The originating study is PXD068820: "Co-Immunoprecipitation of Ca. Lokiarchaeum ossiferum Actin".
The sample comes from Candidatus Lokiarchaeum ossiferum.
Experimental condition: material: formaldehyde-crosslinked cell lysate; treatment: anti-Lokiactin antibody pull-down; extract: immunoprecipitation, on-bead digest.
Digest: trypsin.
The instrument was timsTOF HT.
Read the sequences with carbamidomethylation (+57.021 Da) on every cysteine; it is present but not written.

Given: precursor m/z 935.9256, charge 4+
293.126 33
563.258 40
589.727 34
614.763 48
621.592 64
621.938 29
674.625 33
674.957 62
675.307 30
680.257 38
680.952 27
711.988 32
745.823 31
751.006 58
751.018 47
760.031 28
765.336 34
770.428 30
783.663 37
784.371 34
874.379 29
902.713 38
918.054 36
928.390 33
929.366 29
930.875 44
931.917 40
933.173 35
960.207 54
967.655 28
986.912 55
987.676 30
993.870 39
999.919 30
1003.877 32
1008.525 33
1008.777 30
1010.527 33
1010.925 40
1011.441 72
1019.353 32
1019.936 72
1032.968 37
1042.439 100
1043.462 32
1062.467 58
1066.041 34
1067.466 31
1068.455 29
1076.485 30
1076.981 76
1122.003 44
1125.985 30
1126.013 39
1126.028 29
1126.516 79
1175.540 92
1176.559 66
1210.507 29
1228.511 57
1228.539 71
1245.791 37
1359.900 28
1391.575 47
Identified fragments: nothing assigned
Peptide candidates: no peptide assigned
Measured neutral mass: 3739.673 Da